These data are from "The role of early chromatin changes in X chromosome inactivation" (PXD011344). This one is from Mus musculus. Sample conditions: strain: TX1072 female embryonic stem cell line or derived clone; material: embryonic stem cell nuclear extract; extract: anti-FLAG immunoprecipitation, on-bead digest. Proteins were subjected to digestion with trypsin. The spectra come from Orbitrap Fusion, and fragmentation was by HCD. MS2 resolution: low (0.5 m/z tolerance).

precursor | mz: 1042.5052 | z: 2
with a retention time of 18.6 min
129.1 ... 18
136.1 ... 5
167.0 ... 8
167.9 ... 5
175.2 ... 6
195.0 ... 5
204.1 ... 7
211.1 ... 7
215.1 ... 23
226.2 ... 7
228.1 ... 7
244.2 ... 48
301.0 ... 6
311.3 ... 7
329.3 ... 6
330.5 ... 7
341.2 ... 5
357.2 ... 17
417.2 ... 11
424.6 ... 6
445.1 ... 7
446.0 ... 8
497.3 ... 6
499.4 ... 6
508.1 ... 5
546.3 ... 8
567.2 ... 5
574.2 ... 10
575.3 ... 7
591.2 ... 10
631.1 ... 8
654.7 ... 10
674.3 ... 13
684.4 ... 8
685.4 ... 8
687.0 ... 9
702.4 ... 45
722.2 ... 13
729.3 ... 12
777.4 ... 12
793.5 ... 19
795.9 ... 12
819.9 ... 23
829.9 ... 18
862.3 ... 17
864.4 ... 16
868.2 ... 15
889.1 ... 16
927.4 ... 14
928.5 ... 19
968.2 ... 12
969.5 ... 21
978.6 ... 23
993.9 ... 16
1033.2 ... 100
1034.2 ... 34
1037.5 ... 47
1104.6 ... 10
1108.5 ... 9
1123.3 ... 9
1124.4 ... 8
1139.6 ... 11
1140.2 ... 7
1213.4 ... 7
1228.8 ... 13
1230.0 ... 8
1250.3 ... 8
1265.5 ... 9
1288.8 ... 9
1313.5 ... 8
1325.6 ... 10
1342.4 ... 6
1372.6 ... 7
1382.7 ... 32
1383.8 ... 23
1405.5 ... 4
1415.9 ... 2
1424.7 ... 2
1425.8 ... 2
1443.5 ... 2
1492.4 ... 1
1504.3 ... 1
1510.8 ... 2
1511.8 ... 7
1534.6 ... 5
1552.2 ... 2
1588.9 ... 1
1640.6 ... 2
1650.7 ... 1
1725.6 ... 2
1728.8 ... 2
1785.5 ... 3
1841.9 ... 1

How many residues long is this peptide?
It contains 20 residues.

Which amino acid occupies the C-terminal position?
Lysine, i.e. K.

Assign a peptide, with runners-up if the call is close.
SYGHEQPQQTSEAAAAALPK
Estimated confidence: confident, 99%

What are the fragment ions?
129.1 y1-H2O, 136.1 imm. Y, 226.2 y2-H2O, 244.2 y2, 357.2 y3, 417.2 a4, 445.1 b4, 499.4 y5, 546.3 a5, 574.2 b5, 674.3 a6, 684.4 b6-H2O, 687.0 b12²⁺, 702.4 b6, 793.5 b15²⁺, 864.4 b17²⁺, 889.1 y17²⁺, 927.4 b8, 928.5 y10, 969.5 b19²⁺, 1033.2 parent-H2O²⁺, 1037.5 b9-H2O, 1139.6 y12-H2O, 1372.6 b12, 1382.7 y14, 1383.8 y14 iso1, 1510.8 y15

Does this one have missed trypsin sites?
The peptide contains none.

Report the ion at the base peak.
The annotation at m/z 1033.2 is parent-H2O²⁺, which stands for the whole peptide after loss of water.